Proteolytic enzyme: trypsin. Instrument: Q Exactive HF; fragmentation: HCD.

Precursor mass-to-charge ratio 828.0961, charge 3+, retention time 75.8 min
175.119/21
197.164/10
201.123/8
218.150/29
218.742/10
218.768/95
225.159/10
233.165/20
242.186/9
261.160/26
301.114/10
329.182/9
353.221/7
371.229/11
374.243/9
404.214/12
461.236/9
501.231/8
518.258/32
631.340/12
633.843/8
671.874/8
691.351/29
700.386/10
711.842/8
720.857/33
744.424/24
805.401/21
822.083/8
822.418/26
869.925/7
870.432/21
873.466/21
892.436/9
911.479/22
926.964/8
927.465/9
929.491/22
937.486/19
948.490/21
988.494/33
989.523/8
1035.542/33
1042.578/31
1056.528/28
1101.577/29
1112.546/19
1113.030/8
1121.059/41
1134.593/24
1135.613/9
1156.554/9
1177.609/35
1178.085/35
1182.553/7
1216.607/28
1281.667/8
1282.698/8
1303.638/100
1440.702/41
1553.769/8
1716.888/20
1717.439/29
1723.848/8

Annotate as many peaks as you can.
218.150 -> y2+ +AK, 404.214 -> y3+ +E[Carbamidomethyl], 518.258 -> y4+ +N, 631.340 -> y5+ +L, 744.424 -> y6+ +L, 873.466 -> y7+ +E, 988.494 -> y8+ +D, 1101.577 -> y9+ +L, 1216.607 -> y10+ +D, 1303.638 -> y11+ +S, 1440.702 -> y12+ +H, 720.857 -> y12++, 1553.769 -> y13+ +L, 948.490 -> y16++ +LQT, 1056.528 -> y18++ +SE, 1121.059 -> y19++ +E, 242.186 -> b2+ +KL, 371.229 -> b3+ +E, 700.386 -> b6+ +SEL, 929.491 -> b8+ +QT, 1042.578 -> b9+ +L, 633.843 -> b11++ +HS, 691.351 -> b12++ +D, 805.401 -> b14++ +LD, 869.925 -> b15++ +E, 201.123 -> y2-NH3+, 501.231 -> y4-NH3+, 711.842 -> y12-H2O++, 1112.546 -> y19-NH3++, 225.159 -> b2-NH3+, 353.221 -> b3-H2O+, 911.479 -> b8-H2O+, 822.083 -> precursor-H2O+++, 822.418 -> precursor-NH3+++, 301.114 -> int NE[Carbamidomethyl]

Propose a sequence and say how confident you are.
KLESELQTLHSDLDELLNE[Carbamidomethyl]AK (probable, 90%)

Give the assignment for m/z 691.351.
The peak at m/z 691.351 is assigned to b12++, which represents the first 12 residues (KLESELQTLHSD), charge 2+.